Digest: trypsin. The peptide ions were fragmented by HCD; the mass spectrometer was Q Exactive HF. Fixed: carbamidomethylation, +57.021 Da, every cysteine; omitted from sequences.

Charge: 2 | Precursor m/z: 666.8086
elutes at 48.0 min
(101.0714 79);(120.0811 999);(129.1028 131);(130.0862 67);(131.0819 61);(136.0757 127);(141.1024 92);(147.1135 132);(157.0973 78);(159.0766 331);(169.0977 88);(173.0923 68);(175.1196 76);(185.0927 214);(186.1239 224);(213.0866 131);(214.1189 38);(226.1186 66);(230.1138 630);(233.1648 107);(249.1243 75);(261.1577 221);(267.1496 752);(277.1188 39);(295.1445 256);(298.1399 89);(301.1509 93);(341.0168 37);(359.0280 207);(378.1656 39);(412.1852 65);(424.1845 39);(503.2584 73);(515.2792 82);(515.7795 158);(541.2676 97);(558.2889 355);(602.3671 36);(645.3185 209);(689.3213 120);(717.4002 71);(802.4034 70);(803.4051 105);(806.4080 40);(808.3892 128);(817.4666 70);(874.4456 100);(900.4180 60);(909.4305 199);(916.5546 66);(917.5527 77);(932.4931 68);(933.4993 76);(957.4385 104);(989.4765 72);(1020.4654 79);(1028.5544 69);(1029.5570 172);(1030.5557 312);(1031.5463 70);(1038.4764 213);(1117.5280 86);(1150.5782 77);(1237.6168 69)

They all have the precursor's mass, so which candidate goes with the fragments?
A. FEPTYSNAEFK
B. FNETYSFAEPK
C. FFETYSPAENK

The peptide is FFETYSPAENK (C). b and y ion matches: 2 for A, 1 for B and 9 for C.

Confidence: high
Fragment ions: {"immonium F": 120.0811, "y1-H2O": 129.1028, "y1-NH3": 130.0862, "immonium Y": 136.0757, "internal PA-CO": 141.1024, "y1": 147.1135, "internal SP-CO": 157.0973, "internal PA": 169.0977, "internal SP": 185.0927, "internal FE-CO": 249.1243, "y2": 261.1577, "a2": 267.1496, "internal FE": 277.1188, "b2": 295.1445, "internal PAE": 298.1399, "internal FET": 378.1656, "internal PAEN": 412.1852, "b3": 424.1845, "y5-NH3": 541.2676, "y5": 558.2889, "y6": 645.3185, "y7": 808.3892, "y8": 909.4305, "y9-H2O": 1020.4654, "y9": 1038.4764}